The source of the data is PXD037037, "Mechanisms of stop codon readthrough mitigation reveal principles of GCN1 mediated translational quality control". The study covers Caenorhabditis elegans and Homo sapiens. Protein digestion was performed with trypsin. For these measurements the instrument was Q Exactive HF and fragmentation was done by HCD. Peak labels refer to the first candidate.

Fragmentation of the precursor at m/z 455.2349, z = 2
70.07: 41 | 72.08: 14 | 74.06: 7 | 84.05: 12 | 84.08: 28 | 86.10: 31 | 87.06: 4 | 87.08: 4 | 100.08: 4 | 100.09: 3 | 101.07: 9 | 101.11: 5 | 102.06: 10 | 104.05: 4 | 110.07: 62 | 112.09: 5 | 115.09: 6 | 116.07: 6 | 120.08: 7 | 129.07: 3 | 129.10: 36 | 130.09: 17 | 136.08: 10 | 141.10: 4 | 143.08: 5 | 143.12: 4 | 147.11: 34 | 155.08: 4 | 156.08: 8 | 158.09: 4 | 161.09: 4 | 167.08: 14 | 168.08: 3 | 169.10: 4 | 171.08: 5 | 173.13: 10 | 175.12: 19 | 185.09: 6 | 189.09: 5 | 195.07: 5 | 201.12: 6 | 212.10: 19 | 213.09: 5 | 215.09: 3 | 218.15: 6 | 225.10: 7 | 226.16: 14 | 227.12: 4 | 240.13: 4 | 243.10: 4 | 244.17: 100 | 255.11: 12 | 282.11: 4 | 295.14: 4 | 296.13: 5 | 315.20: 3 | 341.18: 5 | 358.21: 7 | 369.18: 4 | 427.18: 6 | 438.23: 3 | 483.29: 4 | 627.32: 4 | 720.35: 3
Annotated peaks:
ion	m/z
y1	147.11
y2	244.17
y3	315.20
y5	483.29
b2	225.10
b3	296.13
b4	427.18
y1-18	129.10
y1-17	130.09
y2-18	226.16
internal AA-28	115.09
internal PA-28	141.10
internal AA	143.08
internal PA	169.10
internal PAA	240.13
imm(P)	70.07
imm(K-17)	84.08
imm(K)	101.11
imm(M)	104.05
imm(H)	110.07
Peptide call: HSAMPAAPK
ID confidence: 0.99
Alternatives: nothing close
Modified residues: none | Matched intensity: 55% | Cleavages seen: 6 of 8 | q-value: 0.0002 | Source protein: Argonaute protein wago-4 (wago-4, O62275) | Residues: 822-830 | Species: Caenorhabditis elegans | Neutral mass: 908.455 Da | Order not shown by the fragments: H1-S2, P5-A6